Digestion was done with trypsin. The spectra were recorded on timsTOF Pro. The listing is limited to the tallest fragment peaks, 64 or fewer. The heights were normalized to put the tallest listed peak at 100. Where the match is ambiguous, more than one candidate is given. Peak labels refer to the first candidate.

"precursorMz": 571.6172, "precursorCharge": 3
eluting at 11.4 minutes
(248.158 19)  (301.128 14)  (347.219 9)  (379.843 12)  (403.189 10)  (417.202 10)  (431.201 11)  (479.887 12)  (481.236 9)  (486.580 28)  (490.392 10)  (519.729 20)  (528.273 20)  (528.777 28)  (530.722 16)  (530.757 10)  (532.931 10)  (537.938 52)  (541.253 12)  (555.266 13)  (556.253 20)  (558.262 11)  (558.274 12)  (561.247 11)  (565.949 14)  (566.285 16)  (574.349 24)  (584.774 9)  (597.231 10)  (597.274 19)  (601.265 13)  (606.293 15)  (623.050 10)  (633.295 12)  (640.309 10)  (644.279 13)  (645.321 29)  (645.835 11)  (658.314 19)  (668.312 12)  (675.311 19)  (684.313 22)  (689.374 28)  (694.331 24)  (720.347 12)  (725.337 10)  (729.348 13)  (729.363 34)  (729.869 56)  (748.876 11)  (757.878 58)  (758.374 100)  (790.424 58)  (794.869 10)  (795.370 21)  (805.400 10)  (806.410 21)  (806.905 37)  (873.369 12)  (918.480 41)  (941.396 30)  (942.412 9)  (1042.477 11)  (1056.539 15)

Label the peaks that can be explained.
| m/z | ion |
|---|---|
| 248.158 | y2 +TK |
| 574.349 | y5 +VQV |
| 689.374 | y6 +D |
| 790.424 | y7 +T |
| 918.480 | y8 +Q |
| 528.273 | y9++ +H |
| 645.321 | y11++ +AY |
| 729.363 | y13++ +PA |
| 486.580 | y13+++ |
| 757.878 | y14++ +G |
| 806.410 | y15++ +P |
| 537.938 | y15+++ |
| 658.314 | b7 |
| 795.370 | b8 +H |
| 748.876 | y14-H2O++ |
| 640.309 | b7-H2O |
| 561.247 | b11-H2O++ |
| 675.311 | b13-NH3++ |
| 565.949 | precursor-NH3+++ |
| 668.312 | int(PAAYHQ) |
| 566.285 | precursor-NH3+++ isotope |
| 729.869 | y13++ isotope |
| 758.374 | y14++ isotope |
| 806.905 | y15++ isotope |

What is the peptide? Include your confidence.
TPGPAAYHQTDVQVTK 99%